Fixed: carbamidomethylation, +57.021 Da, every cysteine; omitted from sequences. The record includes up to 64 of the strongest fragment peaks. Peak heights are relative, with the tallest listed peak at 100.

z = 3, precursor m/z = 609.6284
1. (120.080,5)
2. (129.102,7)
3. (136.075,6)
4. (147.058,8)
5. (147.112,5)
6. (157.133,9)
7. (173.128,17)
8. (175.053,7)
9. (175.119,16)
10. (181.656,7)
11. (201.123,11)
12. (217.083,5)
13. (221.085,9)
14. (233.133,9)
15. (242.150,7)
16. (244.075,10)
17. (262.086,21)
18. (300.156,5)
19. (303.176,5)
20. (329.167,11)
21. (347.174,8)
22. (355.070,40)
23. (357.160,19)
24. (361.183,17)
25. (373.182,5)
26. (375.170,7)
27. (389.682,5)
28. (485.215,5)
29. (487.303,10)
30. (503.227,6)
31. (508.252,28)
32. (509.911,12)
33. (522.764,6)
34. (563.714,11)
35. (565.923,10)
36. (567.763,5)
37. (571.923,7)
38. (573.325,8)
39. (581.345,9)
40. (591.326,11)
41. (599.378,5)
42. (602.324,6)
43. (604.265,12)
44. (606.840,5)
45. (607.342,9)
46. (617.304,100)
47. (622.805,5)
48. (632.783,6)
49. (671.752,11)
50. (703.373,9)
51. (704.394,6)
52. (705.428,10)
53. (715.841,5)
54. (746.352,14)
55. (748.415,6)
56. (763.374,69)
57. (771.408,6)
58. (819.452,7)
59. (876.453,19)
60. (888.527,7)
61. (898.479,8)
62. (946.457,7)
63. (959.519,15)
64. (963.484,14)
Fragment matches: {"175.119": "y1", "509.911": "y14+++", "157.133": "a2", "898.479": "y8", "704.394": "y6", "373.182": "y3-H2O", "715.841": "y13++", "300.156": "b3", "622.805": "y11++"}
Sequences that fit:
- LADPGESQMGHLSIESR | 0.90
Monoisotopic mass: 1825.8629 Da
Precursor mass error: +0.3 ppm
Bond coverage: 6 of 16
Source protein: ESX conserved component EccC2. ESX-2 type VII secretion system protein. Possible membrane protein (eccC2, O05450)
Position in protein: 1056-1072
Species: Mycobacterium tuberculosis
Precursor neutral mass: 1825.863 Da
Residues the ladder does not order: L1-D3, G5-E6, S7-M9, G10-H11, L12-S16

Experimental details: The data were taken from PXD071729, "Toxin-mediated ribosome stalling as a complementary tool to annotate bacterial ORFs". Source organism: Mycobacterium tuberculosis H37Rv. Digestion protease: trypsin. Measured on Orbitrap Eclipse.